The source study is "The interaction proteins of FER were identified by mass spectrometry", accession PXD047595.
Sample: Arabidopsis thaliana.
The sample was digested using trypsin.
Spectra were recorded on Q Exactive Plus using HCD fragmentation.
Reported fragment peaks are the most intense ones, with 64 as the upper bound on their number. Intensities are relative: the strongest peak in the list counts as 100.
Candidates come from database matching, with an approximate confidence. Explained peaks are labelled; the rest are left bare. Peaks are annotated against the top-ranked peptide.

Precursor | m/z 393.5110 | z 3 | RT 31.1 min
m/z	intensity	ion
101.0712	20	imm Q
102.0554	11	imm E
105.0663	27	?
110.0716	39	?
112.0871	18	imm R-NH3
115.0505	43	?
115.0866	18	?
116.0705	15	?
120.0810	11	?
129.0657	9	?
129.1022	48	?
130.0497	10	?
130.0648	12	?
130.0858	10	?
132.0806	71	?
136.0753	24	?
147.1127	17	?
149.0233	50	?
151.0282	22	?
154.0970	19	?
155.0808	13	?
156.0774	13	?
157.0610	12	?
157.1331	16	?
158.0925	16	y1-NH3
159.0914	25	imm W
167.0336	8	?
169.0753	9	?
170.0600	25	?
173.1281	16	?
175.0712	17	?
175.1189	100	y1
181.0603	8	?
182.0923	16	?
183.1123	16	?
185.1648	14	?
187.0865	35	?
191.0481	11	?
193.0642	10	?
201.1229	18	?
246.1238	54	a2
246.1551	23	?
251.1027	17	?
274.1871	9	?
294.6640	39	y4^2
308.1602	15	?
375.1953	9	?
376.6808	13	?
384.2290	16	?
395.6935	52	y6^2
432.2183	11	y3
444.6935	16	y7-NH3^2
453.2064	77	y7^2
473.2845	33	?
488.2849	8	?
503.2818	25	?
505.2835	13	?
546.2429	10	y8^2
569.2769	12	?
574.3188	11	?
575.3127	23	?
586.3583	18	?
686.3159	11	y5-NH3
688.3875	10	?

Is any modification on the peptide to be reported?
The answer is no.

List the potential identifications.
* SWDSDRQER	99%

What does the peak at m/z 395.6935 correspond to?
The ion y6^2 gives the peak at m/z 395.6935; it corresponds to the last 6 residues (SDRQER), charge 2+.

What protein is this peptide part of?
Catalase-1 (CAT1, Q96528), residues 437 to 445 (shared; other genes: 1).

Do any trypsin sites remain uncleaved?
1, C-terminal to R6.